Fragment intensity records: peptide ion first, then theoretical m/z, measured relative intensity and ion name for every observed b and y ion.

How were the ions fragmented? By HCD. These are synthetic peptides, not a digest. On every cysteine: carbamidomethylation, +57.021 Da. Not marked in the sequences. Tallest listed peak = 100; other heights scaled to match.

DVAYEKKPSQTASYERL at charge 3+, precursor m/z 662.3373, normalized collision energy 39
[
132.102, Intensität 1 = y1
215.103, Intensität 100 = b2
286.140, Intensität 31 = b3
288.203, Intensität 19 = y2
417.246, Intensität 7 = y3
449.203, Intensität 2 = b4
576.288, Intensität 4 = y10++
580.309, Intensität 12 = y4
640.336, Intensität 8 = y11++
667.341, Intensität 32 = y5
703.352, Intensität 1 = b13++
704.383, Intensität 4 = y12++
738.378, Intensität 28 = y6
768.904, Intensität 1 = y13++
834.436, Intensität 1 = b7
839.426, Intensität 27 = y7
850.436, Intensität 2 = y14++
967.484, Intensität 6 = y8
1054.516, Intensität 13 = y9
1151.569, Intensität 89 = y10
1279.664, Intensität 6 = y11
]

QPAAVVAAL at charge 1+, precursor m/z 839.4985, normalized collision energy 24
[
226.119, Intensität 3 = b2
274.176, Intensität 1 = y3
297.156, Intensität 3 = b3
368.193, Intensität 11 = b4
373.245, Intensität 5 = y4
467.261, Intensität 57 = b5
472.313, Intensität 3 = y5
543.350, Intensität 3 = y6
566.330, Intensität 79 = b6
614.387, Intensität 2 = y7
637.367, Intensität 82 = b7
708.404, Intensität 100 = b8
711.440, Intensität 4 = y8
]

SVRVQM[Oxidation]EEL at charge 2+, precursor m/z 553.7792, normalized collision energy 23
[
132.102, Intensität 20 = y1
187.108, Intensität 8 = b2
261.145, Intensität 8 = y2
343.209, Intensität 15 = b3
359.189, Intensität 9 = b6++
390.187, Intensität 4 = y3
423.711, Intensität 43 = b7++
442.277, Intensität 9 = b4
488.232, Intensität 100 = b8++
537.222, Intensität 9 = y4
570.336, Intensität 32 = b5
665.281, Intensität 2 = y5
717.371, Intensität 23 = b6
764.349, Intensität 4 = y6
846.414, Intensität 44 = b7
920.451, Intensität 10 = y7
975.456, Intensität 45 = b8
]

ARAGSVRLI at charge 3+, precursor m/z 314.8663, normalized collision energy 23
[
132.102, Intensität 12 = y1
222.122, Intensität 3 = b5++
228.146, Intensität 8 = b2
245.186, Intensität 5 = y2
250.681, Intensität 3 = y4++
294.197, Intensität 4 = y5++
299.183, Intensität 4 = b3
349.706, Intensität 76 = b7++
356.204, Intensität 25 = b4
401.287, Intensität 100 = y3
406.248, Intensität 24 = b8++
436.277, Intensität 8 = y8++
443.236, Intensität 46 = b5
500.355, Intensität 42 = y4
542.305, Intensität 2 = b6
587.388, Intensität 12 = y5
644.409, Intensität 3 = y6
]

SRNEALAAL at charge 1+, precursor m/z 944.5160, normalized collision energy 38
[
244.140, Intensität 41 = b2
358.183, Intensität 20 = b3
487.226, Intensität 100 = b4
558.263, Intensität 43 = b5
671.347, Intensität 30 = b6
742.384, Intensität 24 = b7
]

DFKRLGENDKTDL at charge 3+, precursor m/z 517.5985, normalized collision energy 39
[
132.102, Intensität 100 = y1
247.129, Intensität 84 = y2
263.103, Intensität 16 = b2
274.153, Intensität 12 = b4++
348.177, Intensität 12 = y3
423.727, Intensität 12 = b7++
476.271, Intensität 20 = y4
480.749, Intensität 48 = b8++
538.262, Intensität 44 = b9++
547.299, Intensität 28 = b4
580.799, Intensität 20 = y10++
591.298, Intensität 20 = y5
602.309, Intensität 32 = b10++
644.846, Intensität 68 = y11++
652.833, Intensität 52 = b11++
660.383, Intensität 8 = b5
705.341, Intensität 12 = y6
710.347, Intensität 12 = b12++
717.404, Intensität 8 = b6
718.381, Intensität 8 = y12++
846.447, Intensität 20 = b7
891.405, Intensität 4 = y8
960.490, Intensität 36 = b8
1075.517, Intensität 40 = b9
1203.612, Intensität 4 = b10
]

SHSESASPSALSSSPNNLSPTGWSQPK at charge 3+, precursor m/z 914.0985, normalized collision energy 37
[
147.113, Intensität 17 = y1
225.098, Intensität 89 = b2
244.166, Intensität 95 = y2
312.130, Intensität 18 = b3
343.641, Intensität 4 = b7++
372.224, Intensität 8 = y3
392.167, Intensität 7 = b8++
435.683, Intensität 9 = b9++
441.173, Intensität 25 = b4
459.256, Intensität 37 = y4
471.202, Intensität 13 = b10++
527.744, Intensität 6 = b11++
528.205, Intensität 20 = b5
571.260, Intensität 17 = b12++
599.242, Intensität 39 = b6
658.292, Intensität 18 = b14++
686.274, Intensität 94 = b7
702.357, Intensität 29 = y6
803.405, Intensität 15 = y7
870.359, Intensität 15 = b9
900.457, Intensität 100 = y8
941.396, Intensität 59 = b10
987.489, Intensität 83 = y9
1054.480, Intensität 21 = b11
1071.527, Intensität 6 = y21++
1100.573, Intensität 11 = y10
1141.512, Intensität 9 = b12
1214.616, Intensität 9 = y11
1315.576, Intensität 10 = b14
1328.659, Intensität 7 = y12
1425.712, Intensität 20 = y13
1686.808, Intensität 5 = y16
]

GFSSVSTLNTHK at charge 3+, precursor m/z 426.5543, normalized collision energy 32
[
147.113, Intensität 10 = y1
205.097, Intensität 27 = b2
284.172, Intensität 33 = y2
292.129, Intensität 3 = b3
306.677, Intensität 3 = y5++
357.201, Intensität 5 = y6++
385.219, Intensität 17 = y3
400.717, Intensität 16 = y7++
450.251, Intensität 10 = y8++
493.767, Intensität 3 = y9++
499.262, Intensität 38 = y4
537.283, Intensität 6 = y10++
612.346, Intensität 29 = y5
713.394, Intensität 36 = y6
800.426, Intensität 100 = y7
899.495, Intensität 14 = y8
]

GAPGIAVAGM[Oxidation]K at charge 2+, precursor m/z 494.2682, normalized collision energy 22
[
396.224, Intensität 3 = b5
422.207, Intensität 2 = y4
430.239, Intensität 100 = y9++
521.275, Intensität 2 = y5
592.312, Intensität 6 = y6
762.418, Intensität 2 = y8
859.471, Intensität 2 = y9
]

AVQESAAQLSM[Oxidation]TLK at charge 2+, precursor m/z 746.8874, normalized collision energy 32
[
147.113, Intensität 28 = y1
171.113, Intensität 79 = b2
260.197, Intensität 16 = y2
299.171, Intensität 94 = b3
361.245, Intensität 30 = y3
418.731, Intensität 2 = y7++
428.214, Intensität 32 = b4
454.250, Intensität 6 = y8++
508.280, Intensität 29 = y4
515.246, Intensität 14 = b5
586.283, Intensität 11 = b6
595.312, Intensität 100 = y5
657.320, Intensität 12 = b7
661.835, Intensität 6 = y12++
708.396, Intensität 78 = y6
785.379, Intensität 6 = b8
836.455, Intensität 60 = y7
898.463, Intensität 5 = b9
907.492, Intensität 97 = y8
978.529, Intensität 60 = y9
985.495, Intensität 1 = b10
1065.561, Intensität 96 = y10
1194.604, Intensität 58 = y11
1322.662, Intensität 13 = y12
]